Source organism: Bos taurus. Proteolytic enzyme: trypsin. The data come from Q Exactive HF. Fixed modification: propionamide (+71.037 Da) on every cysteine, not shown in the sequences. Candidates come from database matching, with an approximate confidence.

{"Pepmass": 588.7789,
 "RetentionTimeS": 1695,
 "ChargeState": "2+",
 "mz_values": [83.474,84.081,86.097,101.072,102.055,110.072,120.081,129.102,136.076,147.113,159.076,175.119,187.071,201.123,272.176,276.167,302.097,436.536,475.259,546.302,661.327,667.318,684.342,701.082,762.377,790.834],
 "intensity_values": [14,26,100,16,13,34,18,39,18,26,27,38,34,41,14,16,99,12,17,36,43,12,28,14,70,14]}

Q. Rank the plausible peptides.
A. DADLTDAAQTR (prob. 99%)

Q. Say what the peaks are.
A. 175.119 y1, 276.167 y2, 475.259 y4, 546.302 y5, 661.327 y6, 762.377 y7, 187.071 b2, 302.097 b3, 159.076 a2, 86.097 immonium L/I, 101.072 immonium Q

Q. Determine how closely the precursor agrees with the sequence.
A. Taking 588.7782 as the calculated m/z, the error equals +1.2 ppm.

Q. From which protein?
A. GDP-L-fucose synthase (GFUS, A0A3Q1M2A1), residues 141 to 151.

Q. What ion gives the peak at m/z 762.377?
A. Peak at m/z 762.377, assigned y7: the last 7 residues (TDAAQTR), charge 1+.